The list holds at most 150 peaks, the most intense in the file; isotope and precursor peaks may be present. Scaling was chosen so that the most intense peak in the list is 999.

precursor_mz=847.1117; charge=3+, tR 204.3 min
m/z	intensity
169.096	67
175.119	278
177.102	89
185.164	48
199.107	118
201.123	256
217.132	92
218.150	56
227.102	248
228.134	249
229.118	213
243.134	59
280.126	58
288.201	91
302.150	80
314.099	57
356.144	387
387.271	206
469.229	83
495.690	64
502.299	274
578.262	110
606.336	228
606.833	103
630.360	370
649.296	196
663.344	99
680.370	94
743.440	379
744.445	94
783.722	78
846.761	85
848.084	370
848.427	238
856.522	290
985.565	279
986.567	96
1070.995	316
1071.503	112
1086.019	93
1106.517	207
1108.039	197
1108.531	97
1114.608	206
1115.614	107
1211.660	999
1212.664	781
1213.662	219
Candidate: LNIGNPAPFGFEAPEEILQDVIR
Confidence in the match: 99%
Formula: C116H179N29O35 | Precursor error: +0.6 ppm | Explained intensity: 71% | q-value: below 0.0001 | Source protein: Glutamate-pyruvate aminotransferase AlaA (PA2828, Q9I015) | Location: 37-59 | Measured neutral mass: 2538.313 Da | Residues whose order the peaks leave open: L1-N2, I3-A7, P8-A13
Identified fragments: int. PA (169.096), y1 (175.119), int. PE-CO (199.107), int. PE (227.102), b2 (228.134), int. EI (243.134), y2 (288.201), int. PFG (302.150), int. PEE (356.144), y3 (387.271), int. PEEI (469.229), y4 (502.299), int. PFGFE (578.262), y10++ (606.336), y10++ M+1 (606.833), y5 (630.360), int. PFGFEA (649.296), b7-NH3 (663.344), b7 (680.370), y6 (743.440), y6 M+1 (744.445), y7 (856.522), y8 (985.565), y8 M+1 (986.567), y9 (1114.608), y9 M+1 (1115.614), y10 (1211.660), y10 M+1 (1212.664), y10 M+2 (1213.662)

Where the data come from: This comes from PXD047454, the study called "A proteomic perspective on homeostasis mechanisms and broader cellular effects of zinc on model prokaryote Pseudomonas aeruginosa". The sample derives from Pseudomonas aeruginosa PAO1. Recorded for this sample: material: cells; medium: M9 minimal medium; time: 16 h (mid-log phase). The protease here was trypsin. Mass spectrometer: Q Exactive.